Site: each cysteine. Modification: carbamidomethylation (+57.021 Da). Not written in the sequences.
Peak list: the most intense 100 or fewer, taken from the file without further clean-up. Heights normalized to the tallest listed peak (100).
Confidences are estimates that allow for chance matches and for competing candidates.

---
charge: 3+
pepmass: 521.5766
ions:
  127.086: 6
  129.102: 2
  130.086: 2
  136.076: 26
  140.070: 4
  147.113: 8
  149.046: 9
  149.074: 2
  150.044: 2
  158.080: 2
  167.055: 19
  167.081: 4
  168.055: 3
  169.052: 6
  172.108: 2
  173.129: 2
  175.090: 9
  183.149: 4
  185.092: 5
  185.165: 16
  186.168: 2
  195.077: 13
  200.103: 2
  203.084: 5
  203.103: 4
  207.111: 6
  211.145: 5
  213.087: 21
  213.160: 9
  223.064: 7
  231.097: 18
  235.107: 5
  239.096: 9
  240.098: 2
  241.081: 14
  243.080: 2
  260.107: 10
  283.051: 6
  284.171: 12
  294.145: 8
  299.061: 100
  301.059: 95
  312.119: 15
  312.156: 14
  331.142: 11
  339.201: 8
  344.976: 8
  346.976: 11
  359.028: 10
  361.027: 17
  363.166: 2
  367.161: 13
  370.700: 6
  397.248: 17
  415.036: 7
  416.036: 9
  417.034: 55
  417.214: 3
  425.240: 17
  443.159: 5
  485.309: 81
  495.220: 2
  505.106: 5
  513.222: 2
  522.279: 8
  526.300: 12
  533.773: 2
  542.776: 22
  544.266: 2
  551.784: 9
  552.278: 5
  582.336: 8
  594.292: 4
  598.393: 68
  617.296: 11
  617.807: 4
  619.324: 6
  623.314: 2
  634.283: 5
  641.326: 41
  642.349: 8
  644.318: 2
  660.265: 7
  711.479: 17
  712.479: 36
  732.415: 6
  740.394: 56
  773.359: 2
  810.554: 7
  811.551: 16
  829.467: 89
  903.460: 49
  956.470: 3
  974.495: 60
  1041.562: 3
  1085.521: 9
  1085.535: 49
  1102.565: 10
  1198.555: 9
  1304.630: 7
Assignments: 147.11 is y1 +K | 284.17 is y2 +H | 526.30 is y4 +EL | 641.33 is y5 +D | 740.39 is y6 +V | 370.70 is y6(2+) | 903.46 is y7 +Y | 974.50 is y8 +A | 1102.57 is y9 +Q | 551.78 is y9(2+) | 617.30 is y10(2+) +M | 1304.63 is y11 +A | 660.27 is b6 | 129.10 is y1-H2O | 130.09 is y1-NH3 | 623.31 is y5-H2O | 312.16 is y5-H2O(2+) | 1085.52 is y9-NH3 | 542.78 is y9-H2O(2+) | 241.08 is b2-H2O | 312.12 is b3-H2O | 443.16 is b4-H2O | 231.10 is a2 | 331.14 is internal-AMQ | 363.17 is internal-QAY | 495.22 is internal-DELH | 136.08 is immonium Y
Matches:
* EEAMQAYVDELHK [0.99]
Modified residues: none
Monoisotopic mass: 1561.7083 Da
Precursor mass error: -0.2 ppm
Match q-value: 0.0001
From protein: Acyl-CoA-binding domain-containing protein 5 (LOC113504155, A0A7E5WN49)
Residues: 73-85
Taxon: Trichoplusia ni

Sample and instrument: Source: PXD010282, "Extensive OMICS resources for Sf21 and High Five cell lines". Organisms in this study: Spodoptera frugiperda and Trichoplusia ni. Sample conditions: strain: High Five; material: cells; extract: tryptic peptides, high pH reversed-phase prefractionated; method: MaxQuant Andromeda peak list, HCD FTMS. Enzymatic digestion was performed using trypsin. Fragments with a clear isotope pattern were recalculated as singly charged ions.